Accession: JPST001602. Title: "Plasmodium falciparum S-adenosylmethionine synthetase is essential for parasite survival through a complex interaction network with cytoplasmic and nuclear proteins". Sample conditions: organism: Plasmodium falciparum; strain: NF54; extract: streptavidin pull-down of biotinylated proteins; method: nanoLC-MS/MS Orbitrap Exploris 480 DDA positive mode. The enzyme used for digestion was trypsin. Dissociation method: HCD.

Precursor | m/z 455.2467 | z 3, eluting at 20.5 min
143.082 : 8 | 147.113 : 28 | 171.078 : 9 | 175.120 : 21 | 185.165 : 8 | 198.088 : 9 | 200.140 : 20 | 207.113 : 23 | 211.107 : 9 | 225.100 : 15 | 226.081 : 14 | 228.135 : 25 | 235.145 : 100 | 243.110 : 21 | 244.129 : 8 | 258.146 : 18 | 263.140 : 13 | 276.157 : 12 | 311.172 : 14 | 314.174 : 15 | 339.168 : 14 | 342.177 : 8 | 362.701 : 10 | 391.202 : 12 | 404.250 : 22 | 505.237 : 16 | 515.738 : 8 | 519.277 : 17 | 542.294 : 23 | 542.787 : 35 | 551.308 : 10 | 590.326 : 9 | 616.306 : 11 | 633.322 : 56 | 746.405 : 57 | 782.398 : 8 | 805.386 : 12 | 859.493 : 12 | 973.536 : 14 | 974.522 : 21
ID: YVQNILNDKEK - 0.99
Chemical formula: C60H98N16O20
Theoretical neutral mass: 1362.7143 Da
Precursor mass error: +2.9 ppm
Share of listed intensity explained: 71%
Bonds covered: 9 of 10
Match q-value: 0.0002
Observed mass: 1362.718 Da
Order not fixed by the main ion series: Y1-V2
Ion assignments: y1 at 147.113, VQ-CO internal at 200.140, VQ internal at 228.135, a2 at 235.145, QN internal at 243.110, DK internal at 244.129, y2-H2O at 258.146, b2 at 263.140, y2 at 276.157, VQN internal at 342.177, b3 at 391.202, y3 at 404.250, b4 at 505.237, y4 at 519.277, y9-H2O++ at 542.294, y9-NH3++ at 542.787, y9++ at 551.308, y5-NH3 at 616.306, y5 at 633.322, y6 at 746.405, y7 at 859.493, y8 at 973.536